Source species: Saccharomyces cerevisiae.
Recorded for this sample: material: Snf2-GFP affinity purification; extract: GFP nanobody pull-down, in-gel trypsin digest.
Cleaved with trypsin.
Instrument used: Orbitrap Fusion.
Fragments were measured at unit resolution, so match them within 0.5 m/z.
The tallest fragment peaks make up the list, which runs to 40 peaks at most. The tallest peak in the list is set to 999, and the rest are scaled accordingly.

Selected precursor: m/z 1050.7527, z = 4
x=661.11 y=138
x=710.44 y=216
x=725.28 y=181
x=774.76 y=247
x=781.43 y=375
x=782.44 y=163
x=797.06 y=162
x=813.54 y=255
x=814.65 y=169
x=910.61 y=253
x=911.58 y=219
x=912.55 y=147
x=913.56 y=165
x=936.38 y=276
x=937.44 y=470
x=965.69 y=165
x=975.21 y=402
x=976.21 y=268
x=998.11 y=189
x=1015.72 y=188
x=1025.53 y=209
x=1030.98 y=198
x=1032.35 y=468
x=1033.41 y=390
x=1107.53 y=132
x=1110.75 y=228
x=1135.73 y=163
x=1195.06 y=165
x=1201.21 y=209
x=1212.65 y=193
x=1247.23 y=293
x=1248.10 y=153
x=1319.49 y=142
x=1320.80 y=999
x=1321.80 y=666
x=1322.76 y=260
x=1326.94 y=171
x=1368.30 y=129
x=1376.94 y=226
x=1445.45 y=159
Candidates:
1. NPFNKPN(deam)IETGENHN(deam)GQSISNENDVKPISIEAPQFYR: 0.10
2. N(deam)PFNKPNIETGENHN(deam)GQSISNENDVKPISIEAPQFYR: 0.10
3. NPFN(deam)KPNIETGENHN(deam)GQSISNENDVKPISIEAPQFYR: 0.05
4. NPFNKPNIETGENHN(deam)GQSISN(deam)ENDVKPISIEAPQFYR: 0.05
The doubt is over which residue is modified.
Measured neutral mass: 4198.982 Da
Fragment assignments for the first candidate: {"y11^2 or b18^3": 661.11, "y5": 710.44, "y12^2": 725.28, "y13^2": 774.76, "y6": 781.43, "y6 13C": 782.44, "b7": 813.54, "b7 13C": 814.65, "y7": 910.61, "y27^3": 1015.72, "y9 or y19^2": 1110.75, "b22^2": 1212.65, "y11": 1320.80, "y11 13C": 1321.80, "b25^2": 1376.94}